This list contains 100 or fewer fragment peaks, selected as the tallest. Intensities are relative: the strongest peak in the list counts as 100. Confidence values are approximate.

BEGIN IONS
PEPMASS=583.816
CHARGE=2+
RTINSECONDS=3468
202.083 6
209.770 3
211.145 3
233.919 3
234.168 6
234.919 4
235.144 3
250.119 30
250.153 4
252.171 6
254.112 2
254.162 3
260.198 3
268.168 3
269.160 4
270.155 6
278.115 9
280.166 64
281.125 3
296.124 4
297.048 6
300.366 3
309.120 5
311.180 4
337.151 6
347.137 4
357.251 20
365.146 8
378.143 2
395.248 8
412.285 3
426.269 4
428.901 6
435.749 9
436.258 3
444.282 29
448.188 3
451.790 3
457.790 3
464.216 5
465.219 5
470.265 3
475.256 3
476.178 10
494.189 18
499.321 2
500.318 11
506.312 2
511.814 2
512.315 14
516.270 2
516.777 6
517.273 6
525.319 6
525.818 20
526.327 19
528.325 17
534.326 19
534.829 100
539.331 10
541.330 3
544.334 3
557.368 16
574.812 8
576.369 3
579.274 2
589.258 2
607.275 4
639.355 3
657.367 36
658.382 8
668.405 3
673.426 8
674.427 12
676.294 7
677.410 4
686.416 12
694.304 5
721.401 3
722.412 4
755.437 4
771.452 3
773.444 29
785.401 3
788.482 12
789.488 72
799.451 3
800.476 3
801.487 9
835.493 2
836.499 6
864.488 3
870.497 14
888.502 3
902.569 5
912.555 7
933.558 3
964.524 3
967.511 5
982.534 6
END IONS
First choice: S[Phospho]PIK[Label:2H(4)]ESLFR[Label:13C(6)]
P(correct): 99%
Elemental formula: C43[13C]6H78[2H]4N13O17P
Theoretical neutral mass: 1165.6142 Da
Cleavages seen: 5 of 8
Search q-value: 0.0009
From protein: Golgin subfamily A member 4 (GOLGA4, Q13439)
Position in protein: 78-86
Protein's organism: Homo sapiens
Observed mass: 1165.617 Da
Order not shown by the fragments: S6-R9
Fragment matches:
280.166 b3-H3PO4
311.180 y2-NH3
378.143 b3
395.248 y6 2+
412.285 b4-H3PO4
451.790 y7 2+
500.318 y8 2+
528.325 y4
534.829 parent-H3PO4 2+
541.330 b5-H3PO4
574.812 parent-H2O 2+
639.355 y5-H2O
657.367 y5
789.488 y6
902.569 y7

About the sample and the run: The sample was prepared from Homo sapiens. The sample: strain: Jurkat (CD22BBz CAR clone) co-incubated with NALM6; material: cells; time: 15 min co-incubation; extract: phosphopeptides (TiO2 and Fe-NTA enrichment); fraction: high pH fraction 11. Proteins were proteolysed with trypsin. Instrument = Q Exactive HF-X; fragmentation = HCD.